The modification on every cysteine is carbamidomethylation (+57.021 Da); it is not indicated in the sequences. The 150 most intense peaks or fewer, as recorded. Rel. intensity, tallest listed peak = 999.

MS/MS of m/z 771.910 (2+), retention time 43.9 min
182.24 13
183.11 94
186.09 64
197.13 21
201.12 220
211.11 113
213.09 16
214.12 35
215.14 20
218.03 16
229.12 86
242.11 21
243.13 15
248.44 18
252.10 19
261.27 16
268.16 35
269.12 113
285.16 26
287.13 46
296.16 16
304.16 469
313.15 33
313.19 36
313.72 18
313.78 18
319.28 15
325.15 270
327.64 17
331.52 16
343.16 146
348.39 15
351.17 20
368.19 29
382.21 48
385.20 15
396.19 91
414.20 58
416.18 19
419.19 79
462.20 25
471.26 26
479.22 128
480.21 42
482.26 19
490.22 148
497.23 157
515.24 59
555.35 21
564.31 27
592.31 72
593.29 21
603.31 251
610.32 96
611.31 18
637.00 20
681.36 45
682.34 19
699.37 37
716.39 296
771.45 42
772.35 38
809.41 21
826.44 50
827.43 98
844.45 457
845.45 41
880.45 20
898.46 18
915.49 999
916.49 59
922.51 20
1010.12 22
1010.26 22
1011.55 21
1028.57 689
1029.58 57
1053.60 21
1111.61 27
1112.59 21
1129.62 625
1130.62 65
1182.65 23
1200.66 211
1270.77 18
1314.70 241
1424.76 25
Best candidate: EVNATLAQILADER
ID confidence: very strong
PTMs: none
Elemental formula: C65H111N19O24
Share of listed intensity explained: 84%
Backbone bonds with an ion: 11 of 13
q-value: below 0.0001
Residues whose order the peaks leave open: E1-V2, E13-R14
Marked peaks: [(304.16, "y2+"), (419.19, "y3+"), (490.22, "y4+"), (603.31, "y5+"), (716.39, "y6+"), (844.45, "y7+"), (915.49, "y8+"), (1028.57, "y9+"), (1129.62, "y10+"), (1200.66, "y11+"), (1314.70, "y12+"), (229.12, "b2+"), (343.16, "b3+"), (414.20, "b4+"), (515.24, "b5+"), (699.37, "b7+"), (827.43, "b8+"), (1053.60, "b10+"), (287.13, "y2-NH3+"), (826.44, "y7-H2O+"), (898.46, "y8-NH3+"), (1011.55, "y9-NH3+"), (1111.61, "y10-H2O+"), (1112.59, "y10-NH3+"), (1182.65, "y11-H2O+"), (211.11, "b2-H2O+"), (325.15, "b3-H2O+"), (396.19, "b4-H2O+"), (497.23, "b5-H2O+"), (610.32, "b6-H2O+"), (611.31, "b6-NH3+"), (681.36, "b7-H2O+"), (682.34, "b7-NH3+"), (809.41, "b8-H2O+"), (922.51, "b9-H2O+"), (201.12, "a2+"), (186.09, "NA internal"), (197.13, "TL-H2O internal"), (214.12, "VN internal"), (215.14, "TL internal"), (285.16, "VNA internal"), (313.19, "LAQ internal"), (845.45, "y7+ M+1"), (916.49, "y8+ M+1"), (1029.58, "y9+ M+1"), (1130.62, "y10+ M+1")]

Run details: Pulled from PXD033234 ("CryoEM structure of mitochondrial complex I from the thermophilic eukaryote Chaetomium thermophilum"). Taxonomy: Thermochaetoides thermophila. The sample: material: purified mitochondrial complex I. Proteins were proteolysed with trypsin. Measured on Orbitrap Fusion Lumos (HCD).